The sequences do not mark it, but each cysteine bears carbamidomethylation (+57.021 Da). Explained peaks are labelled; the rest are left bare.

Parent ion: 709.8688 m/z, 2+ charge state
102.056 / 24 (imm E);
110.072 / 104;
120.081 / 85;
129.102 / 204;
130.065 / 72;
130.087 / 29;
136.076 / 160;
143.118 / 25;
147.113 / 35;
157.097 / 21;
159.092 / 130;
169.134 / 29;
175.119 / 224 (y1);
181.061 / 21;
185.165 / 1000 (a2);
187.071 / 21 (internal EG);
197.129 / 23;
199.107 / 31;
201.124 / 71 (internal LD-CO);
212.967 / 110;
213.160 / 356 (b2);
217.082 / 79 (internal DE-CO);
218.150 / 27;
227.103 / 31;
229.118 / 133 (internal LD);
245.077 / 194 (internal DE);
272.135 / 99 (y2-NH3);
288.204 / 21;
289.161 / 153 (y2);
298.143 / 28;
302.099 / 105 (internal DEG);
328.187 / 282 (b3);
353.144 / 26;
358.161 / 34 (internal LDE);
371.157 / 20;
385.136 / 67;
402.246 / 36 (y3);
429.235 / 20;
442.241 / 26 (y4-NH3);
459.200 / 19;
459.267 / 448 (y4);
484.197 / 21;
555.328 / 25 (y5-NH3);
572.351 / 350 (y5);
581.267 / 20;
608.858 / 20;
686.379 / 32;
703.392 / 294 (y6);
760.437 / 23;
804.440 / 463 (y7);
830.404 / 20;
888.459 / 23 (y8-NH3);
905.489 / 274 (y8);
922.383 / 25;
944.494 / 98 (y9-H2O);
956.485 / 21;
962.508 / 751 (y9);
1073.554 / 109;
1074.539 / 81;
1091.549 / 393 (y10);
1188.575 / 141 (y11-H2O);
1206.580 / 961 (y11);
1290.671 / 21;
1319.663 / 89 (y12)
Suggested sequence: VLDEGTTMLGINR
Probability correct: 99%
Modified residues: none
Formula: C59H103N17O21S
Calculated mass: 1417.7235 Da
Mass error: -0.3 ppm
Explained intensity: 81%
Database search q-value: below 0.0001
From protein: Class II aldolase/adducin N-terminal domain-containing protein (DPMN_165753, A0A9D4ITJ5)
Protein positions: 36-48
Measured neutral mass: 1417.723 Da

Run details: The biological material was derived from Dreissena polymorpha. The digest was prepared with trypsin. Spectra from Q Exactive.